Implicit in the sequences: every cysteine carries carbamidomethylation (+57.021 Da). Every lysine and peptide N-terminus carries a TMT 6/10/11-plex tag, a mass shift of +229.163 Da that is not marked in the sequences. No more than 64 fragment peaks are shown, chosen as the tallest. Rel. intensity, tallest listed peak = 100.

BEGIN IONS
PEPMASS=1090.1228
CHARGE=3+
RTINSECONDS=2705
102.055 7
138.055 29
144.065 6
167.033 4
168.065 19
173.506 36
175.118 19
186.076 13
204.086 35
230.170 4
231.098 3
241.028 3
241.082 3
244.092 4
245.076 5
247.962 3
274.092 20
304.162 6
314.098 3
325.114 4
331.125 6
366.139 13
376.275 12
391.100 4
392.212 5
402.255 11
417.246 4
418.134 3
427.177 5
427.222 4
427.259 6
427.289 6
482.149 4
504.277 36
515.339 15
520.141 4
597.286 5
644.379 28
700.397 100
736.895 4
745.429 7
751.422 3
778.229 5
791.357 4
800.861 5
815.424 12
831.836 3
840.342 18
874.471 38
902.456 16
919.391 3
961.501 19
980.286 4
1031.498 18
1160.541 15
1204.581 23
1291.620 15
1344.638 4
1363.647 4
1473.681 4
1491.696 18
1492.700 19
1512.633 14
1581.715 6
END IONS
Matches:
1. TALETESQDSAEPS(ph)GS(ph)EEESDPVSLER (99%)
Modified residues: phosphorylation on S14 and phosphorylation on S16
Molecular formula: C123[13C]4H205N32[15N]O63P2
Calculated monoisotopic mass: 3267.3432 Da
Precursor mass error: +1.0 ppm
Share of listed intensity explained: 60%
Bonds covered: 18 of 26
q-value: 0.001
Source protein: Nestin (NES, P48681)
Position in protein: 1483-1509
Organism: Homo sapiens
Order not shown by the fragments: T1-A2, Q8-D9, A11-E12, P13-E17, P22-V23
Marked peaks:
102.055 → E immonium
175.118 → y(1)
230.170 → cleaved tag
231.098 → int(ET)
244.092 → int(QD)
304.162 → y(2)
331.125 → int(SQD)
402.255 → b(2)
417.246 → y(3)
504.277 → y(4)
515.339 → b(3)
644.379 → b(4)
700.397 → y(6)
745.429 → b(5)
815.424 → y(7)
840.342 → y(15)-H3PO4^2
874.471 → b(6)
902.456 → y(8)
961.501 → b(7)
1031.498 → y(9)
1160.541 → y(10)
1204.581 → b(9)
1291.620 → b(10)
1344.638 → b(11)-H2O
1473.681 → b(12)-H2O
1491.696 → b(12)
1492.700 → b(12)+i

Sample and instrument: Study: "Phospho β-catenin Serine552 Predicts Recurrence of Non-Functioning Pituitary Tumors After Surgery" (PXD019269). Organism(s): Homo sapiens. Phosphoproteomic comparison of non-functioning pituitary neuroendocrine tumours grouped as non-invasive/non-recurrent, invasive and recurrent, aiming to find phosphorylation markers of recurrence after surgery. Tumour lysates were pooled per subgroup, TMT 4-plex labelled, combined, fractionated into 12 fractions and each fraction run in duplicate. Recorded for this sample: material: pituitary tumour tissue; clinical group: non-functioning pituitary tumour; extract: TiO2 phosphopeptide enrichment; tmt channels: non-invasive/non-recurrent (126), invasive (127, 129), recurrent (130); fraction: bRPLC fraction 11. Cleavage enzyme: trypsin. The measurements used LTQ Orbitrap as the mass spectrometer and HCD for fragmentation.